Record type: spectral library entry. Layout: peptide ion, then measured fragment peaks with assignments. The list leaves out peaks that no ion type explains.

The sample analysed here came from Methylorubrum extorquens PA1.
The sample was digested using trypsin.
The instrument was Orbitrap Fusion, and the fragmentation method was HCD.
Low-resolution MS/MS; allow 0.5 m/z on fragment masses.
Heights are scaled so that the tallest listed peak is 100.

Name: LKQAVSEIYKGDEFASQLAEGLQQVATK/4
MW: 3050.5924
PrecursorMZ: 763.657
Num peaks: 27
120.20 13 immonium F
129.15 15 y1-H2O
147.13 14 y1
248.07 9 y2
319.36 30 y3
400.38 8 y4-H2O
529.36 11 y5-NH3
540.38 15 b5
561.02 32 b15 3+
670.27 8 b18 3+
674.56 21 y6
731.67 40 b13 2+
766.42 7 y21 3+
787.60 12 y7
795.94 20 y15 2+ or b14-H2O 2+
805.16 50 b14 2+
840.56 54 b15 2+
844.61 46 y8
851.54 10 b8-H2O or y16-H2O 2+
869.58 9 b8
948.20 100 b17 2+
956.65 7 y9-NH3
973.57 19 y9
974.57 14 y9 M+1
1004.81 47 b18 2+
1044.68 33 y10
1045.68 11 y10 M+1
Confidence in the match: confident, 99%

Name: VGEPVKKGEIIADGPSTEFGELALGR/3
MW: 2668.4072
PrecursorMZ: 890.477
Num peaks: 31
157.05 18 b2 or y1-H2O
175.09 16 y1
214.17 17 y2-H2O
232.12 38 y2
286.24 36 b3
529.36 37 y5
576.24 37 b11 2+
638.88 30 y12 2+
667.52 36 y13 2+
668.99 73 b13 2+
697.62 18 b14 2+
715.48 100 y7
716.49 19 y7 M+1
789.41 15 b16 2+
795.53 19 b8
816.73 43 y16 2+
831.16 17 b17-H2O 2+
862.55 60 y8
884.71 89 precursor-H2O 3+
991.50 36 y9
992.55 23 y9 M+1
1030.72 24 y20 2+
1037.58 15 b10
1092.61 40 y10
1127.88 19 b22 2+
1150.85 16 b11
1192.64 15 y23 2+
1276.72 15 y12
1333.70 38 y13
1334.79 19 y13 M+1
1519.69 26 y15
Confidence in the match: confident, 99%

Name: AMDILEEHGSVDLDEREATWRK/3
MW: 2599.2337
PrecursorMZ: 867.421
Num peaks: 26
175.04 6 a2
185.08 7 b2-H2O
318.01 47 b3
431.29 13 b4
538.51 72 y8 2+
544.30 9 b5
652.54 62 y10 2+
661.24 7 y5
673.33 10 b6
686.47 9 y17 3+
724.24 34 y18 3+
761.81 28 y19 3+
800.12 33 y20 3+
802.81 16 y13 2+
822.60 17 y14-H2O 2+
831.49 42 y14 2+
843.91 16 y21 3+
900.29 65 y15 2+
964.68 50 y16 2+
1029.29 57 y17 2+
1075.50 33 y8
1076.60 23 y8 M+1
1085.79 100 y18 2+
1142.08 7 y19 2+
1199.95 17 y20 2+
1525.81 21 b14
Confidence in the match: confident, 99%

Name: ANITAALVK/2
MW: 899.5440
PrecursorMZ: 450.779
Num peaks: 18
147.16 14 y1
169.05 28 b2-NH3
186.10 100 b2
228.17 7 y2-H2O
246.10 22 y2
282.20 5 b3-NH3
299.21 5 b3
359.20 11 y3
383.25 18 b4-NH3
384.20 2 b4-NH3 M+1
430.29 17 y4
431.10 3 y4 M+1
501.37 56 y5
502.21 7 y5 M+1
602.42 78 y6
603.43 26 y6 M+1
715.50 27 y7
716.53 11 y7 M+1
Confidence in the match: confident, 99%